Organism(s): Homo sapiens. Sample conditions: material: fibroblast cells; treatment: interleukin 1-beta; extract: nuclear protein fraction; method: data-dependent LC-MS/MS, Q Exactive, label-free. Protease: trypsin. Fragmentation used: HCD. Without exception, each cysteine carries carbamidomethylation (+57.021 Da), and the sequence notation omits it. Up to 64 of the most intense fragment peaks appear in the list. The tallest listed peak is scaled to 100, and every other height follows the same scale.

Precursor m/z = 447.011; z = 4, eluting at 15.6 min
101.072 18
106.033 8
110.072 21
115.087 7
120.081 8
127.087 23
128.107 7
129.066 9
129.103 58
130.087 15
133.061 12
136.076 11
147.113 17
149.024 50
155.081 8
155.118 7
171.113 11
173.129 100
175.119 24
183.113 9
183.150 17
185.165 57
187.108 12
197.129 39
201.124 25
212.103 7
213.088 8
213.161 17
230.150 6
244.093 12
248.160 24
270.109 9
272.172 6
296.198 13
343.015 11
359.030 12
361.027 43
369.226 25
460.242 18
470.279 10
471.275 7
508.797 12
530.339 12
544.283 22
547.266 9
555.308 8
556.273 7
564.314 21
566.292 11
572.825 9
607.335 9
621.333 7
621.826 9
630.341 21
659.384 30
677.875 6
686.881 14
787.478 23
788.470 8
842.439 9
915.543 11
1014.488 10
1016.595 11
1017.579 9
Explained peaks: 147.113 (y1), 530.339 (y4), 659.384 (y5), 787.478 (y6), 915.543 (y7), 1016.595 (y8), 508.797 (y8^2), 572.825 (y9^2), 630.341 (y10^2), 686.881 (y11^2), 213.161 (b2), 129.103 (y1-H2O), 130.087 (y1-NH3), 564.314 (y9-NH3^2), 621.333 (y10-H2O^2), 621.826 (y10-NH3^2), 677.875 (y11-H2O^2), 296.198 (b3-H2O), 555.308 (b10-NH3^2), 185.165 (a2), 101.072 (immonium Q)
Candidates:
* VLTVIN[Deamidated]QTQKENLRK, probability 0.95
Mods: deamidation on N6
Molecular formula: C77H137N23O25
Calculated mass: 1784.0156 Da
Intensity explained: 36%
Observed mass: 1784.015 Da